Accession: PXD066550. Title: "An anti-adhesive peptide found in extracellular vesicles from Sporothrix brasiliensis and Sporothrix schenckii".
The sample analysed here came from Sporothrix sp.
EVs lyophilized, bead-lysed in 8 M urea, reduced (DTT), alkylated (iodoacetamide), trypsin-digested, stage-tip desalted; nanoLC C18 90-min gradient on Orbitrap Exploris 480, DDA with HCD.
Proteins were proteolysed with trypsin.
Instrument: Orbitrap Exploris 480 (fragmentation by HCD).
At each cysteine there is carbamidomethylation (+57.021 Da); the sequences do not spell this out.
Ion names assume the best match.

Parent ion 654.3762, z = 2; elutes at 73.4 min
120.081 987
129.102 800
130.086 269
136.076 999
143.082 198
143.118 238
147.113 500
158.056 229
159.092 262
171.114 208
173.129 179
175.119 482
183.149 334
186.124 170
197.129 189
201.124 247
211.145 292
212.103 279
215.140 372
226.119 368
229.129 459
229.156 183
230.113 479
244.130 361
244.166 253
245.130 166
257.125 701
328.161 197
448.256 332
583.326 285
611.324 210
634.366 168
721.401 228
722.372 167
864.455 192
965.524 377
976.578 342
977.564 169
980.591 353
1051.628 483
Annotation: 147.113 (y1); 980.591 (y10); 1051.628 (y11); 158.056 (b2); 257.125 (b3); 328.161 (b4); 129.102 (y1-H2O); 130.086 (y1-NH3); 229.129 (a3)
Peptide candidates: {"[Carbamyl]-GGVAGGSILHGVLK": "35%"}